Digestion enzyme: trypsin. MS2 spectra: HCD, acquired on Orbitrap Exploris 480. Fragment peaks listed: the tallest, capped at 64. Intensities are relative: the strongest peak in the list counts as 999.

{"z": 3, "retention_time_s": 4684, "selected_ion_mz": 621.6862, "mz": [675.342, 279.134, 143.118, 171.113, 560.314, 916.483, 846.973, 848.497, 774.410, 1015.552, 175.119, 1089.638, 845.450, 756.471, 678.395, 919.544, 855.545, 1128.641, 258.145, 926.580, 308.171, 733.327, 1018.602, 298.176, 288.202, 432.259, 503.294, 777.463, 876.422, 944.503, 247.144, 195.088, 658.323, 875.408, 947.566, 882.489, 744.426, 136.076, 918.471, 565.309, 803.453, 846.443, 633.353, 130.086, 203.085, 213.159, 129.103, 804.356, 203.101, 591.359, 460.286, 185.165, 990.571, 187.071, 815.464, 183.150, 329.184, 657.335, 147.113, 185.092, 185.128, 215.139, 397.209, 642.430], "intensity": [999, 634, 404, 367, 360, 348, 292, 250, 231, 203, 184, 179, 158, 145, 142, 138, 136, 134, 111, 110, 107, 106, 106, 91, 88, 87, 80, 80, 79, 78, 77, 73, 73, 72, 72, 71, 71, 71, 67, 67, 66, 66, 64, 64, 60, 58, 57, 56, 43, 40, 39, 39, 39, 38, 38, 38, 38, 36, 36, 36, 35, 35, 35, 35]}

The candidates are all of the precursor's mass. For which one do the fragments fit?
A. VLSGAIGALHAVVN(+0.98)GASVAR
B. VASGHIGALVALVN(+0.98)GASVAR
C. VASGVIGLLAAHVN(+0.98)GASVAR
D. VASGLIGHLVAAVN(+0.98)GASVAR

Option D. How many b and y ions does each candidate match? 13 for A, 13 for B, 12 for C and 20 for D.

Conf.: confident, 99%
What each peak is: 675.342 (y7), 143.118 (a2), 171.113 (b2), 560.314 (y6), 916.483 (y10), 846.973 (y18++), 848.497 (b9), 774.410 (y8), 1015.552 (y11), 175.119 (y1), 1089.638 (b12), 845.450 (y9), 1128.641 (y12), 258.145 (b3), 308.171 (int IGH), 1018.602 (b11), 432.259 (y4), 503.294 (y5), 195.088 (int GH), 658.323 (y7-NH3), 947.566 (b10), 882.489 (y19++), 803.453 (y17++), 633.353 (y13++), 213.159 (int LV), 185.165 (int LV-CO), 329.184 (int ASGL), 657.335 (y7-H2O)